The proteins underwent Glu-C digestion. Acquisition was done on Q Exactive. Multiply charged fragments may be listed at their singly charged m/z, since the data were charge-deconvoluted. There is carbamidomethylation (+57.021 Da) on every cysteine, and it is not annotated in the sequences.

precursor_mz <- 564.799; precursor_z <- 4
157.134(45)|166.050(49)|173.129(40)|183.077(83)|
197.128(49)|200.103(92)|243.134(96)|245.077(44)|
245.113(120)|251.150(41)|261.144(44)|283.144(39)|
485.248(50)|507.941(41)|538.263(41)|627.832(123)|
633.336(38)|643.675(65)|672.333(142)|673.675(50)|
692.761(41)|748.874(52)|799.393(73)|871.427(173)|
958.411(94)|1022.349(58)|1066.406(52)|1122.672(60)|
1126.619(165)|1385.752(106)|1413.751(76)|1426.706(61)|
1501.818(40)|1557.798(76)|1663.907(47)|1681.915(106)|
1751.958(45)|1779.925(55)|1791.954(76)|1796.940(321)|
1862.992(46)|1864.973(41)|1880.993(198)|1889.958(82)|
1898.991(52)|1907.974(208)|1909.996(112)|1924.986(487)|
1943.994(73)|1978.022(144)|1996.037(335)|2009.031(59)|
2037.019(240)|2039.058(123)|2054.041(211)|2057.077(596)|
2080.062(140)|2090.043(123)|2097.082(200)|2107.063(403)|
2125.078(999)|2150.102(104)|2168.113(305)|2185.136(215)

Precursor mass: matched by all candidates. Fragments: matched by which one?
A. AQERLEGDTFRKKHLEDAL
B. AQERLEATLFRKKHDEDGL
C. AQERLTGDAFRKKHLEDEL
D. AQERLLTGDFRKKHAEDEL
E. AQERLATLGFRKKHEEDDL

It is C, AQERLTGDAFRKKHLEDEL. Looking at matched b and y ions, we get 6 for A, 5 for B, 13 for C, 9 for D and 5 for E.

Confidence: firm, 99%
Fragment matches:
* 183.077 = b2-NH3
* 200.103 = b2
* 243.134 = y2-H2O
* 245.077 = ED internal
* 251.150 = HL internal
* 261.144 = y2
* 485.248 = b4
* 871.427 = b8
* 1385.752 = y11
* 1501.818 = b13
* 1557.798 = y13
* 1751.958 = b15
* 1862.992 = b16-H2O
* 1880.993 = b16
* 1978.022 = b17-H2O
* 1996.037 = b17
* 2039.058 = y17-H2O
* 2057.077 = y17
* 2097.082 = a18
* 2107.063 = b18-H2O
* 2125.078 = b18
* 2168.113 = y18-NH3
* 2185.136 = y18